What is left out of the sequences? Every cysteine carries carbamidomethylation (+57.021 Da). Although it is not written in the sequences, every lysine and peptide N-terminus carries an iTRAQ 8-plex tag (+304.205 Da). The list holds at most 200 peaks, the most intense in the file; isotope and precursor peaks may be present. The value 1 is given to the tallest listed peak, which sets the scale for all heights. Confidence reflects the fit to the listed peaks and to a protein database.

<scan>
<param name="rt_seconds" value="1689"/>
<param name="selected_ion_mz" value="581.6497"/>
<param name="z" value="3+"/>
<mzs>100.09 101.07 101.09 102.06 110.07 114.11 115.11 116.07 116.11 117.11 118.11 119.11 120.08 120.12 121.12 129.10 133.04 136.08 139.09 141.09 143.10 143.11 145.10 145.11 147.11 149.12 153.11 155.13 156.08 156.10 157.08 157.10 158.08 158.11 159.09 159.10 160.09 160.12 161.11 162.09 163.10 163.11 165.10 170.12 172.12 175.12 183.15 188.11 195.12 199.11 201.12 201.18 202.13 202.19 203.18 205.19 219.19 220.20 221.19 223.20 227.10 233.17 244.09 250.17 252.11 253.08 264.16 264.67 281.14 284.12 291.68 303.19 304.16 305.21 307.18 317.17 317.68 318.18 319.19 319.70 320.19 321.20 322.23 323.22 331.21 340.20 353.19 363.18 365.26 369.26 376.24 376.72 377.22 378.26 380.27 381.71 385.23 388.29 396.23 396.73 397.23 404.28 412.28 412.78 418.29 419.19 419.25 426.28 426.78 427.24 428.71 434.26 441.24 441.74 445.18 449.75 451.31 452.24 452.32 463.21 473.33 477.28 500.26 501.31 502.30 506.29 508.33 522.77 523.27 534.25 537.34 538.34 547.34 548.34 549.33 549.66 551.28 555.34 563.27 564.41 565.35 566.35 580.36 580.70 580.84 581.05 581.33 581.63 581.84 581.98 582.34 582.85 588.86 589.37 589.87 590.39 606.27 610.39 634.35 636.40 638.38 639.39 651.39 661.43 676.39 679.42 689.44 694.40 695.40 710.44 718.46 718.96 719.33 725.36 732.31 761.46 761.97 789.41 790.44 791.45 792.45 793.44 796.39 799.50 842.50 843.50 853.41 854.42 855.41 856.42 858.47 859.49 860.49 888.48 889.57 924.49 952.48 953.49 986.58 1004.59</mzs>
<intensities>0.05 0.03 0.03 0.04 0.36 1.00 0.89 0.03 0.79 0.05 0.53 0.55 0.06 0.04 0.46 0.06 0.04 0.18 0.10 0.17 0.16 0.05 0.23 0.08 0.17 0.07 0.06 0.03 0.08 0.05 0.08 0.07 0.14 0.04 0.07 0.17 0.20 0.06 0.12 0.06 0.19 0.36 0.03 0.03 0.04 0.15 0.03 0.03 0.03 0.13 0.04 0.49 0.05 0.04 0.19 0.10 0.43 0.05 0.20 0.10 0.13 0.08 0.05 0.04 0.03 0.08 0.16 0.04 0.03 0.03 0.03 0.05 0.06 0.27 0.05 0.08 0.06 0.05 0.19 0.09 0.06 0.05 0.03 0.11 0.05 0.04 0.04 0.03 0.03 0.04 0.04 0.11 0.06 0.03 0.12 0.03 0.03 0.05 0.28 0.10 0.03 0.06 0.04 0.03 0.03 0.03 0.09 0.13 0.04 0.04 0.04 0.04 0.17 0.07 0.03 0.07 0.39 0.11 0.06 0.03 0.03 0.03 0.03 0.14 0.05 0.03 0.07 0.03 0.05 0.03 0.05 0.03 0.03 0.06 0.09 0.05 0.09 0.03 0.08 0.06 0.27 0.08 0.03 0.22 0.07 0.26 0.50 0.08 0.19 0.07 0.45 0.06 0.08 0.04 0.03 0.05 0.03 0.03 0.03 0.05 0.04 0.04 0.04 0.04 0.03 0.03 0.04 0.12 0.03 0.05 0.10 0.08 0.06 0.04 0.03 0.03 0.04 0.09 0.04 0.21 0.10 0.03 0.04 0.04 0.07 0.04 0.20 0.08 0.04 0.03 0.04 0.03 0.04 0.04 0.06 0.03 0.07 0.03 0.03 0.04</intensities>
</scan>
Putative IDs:
1. M[+15.9949]ICAGVPEGGK (0.99)
Formula: C60[13C]14H127N19[15N]2O22S2; Matched intensity: 35%; Observed mass: 1741.927 Da; Peptide ends: one end was not made by the enzyme
Assigned peaks:
114.11 tag reporter
115.11 tag reporter
116.11 tag reporter
119.11 tag reporter
118.11 tag reporter
121.12 tag reporter
451.31 y1
396.23 y5(2+)
305.21 whole tag
565.35 y3
791.45 y5
853.41 b5
694.40 y4
452.24 b1
792.45 y5+i
396.73 y5(2+)+i
789.41 b5-64
854.42 b5+i
566.35 y3+i
508.33 y2
952.48 b6
452.32 y1+i
548.34 y3-17
117.11 tag reporter
102.06 E immonium
796.39 b4
725.36 b3
888.48 b6-64
133.04 C(cam) immonium
340.20 y8(3+)
120.12 tag reporter
676.39 y4-18
695.40 y4+i
953.49 b6+i
924.49 a6
397.23 y5(2+)+2i

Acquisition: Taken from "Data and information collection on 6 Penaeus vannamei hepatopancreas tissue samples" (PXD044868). The specimen is from Penaeus vannamei. Recorded for this sample: material: hepatopancreas; treatment: white spot syndrome virus infection; time: 12 h post infection. Digestion was done with trypsin. Run on Q Exactive HF.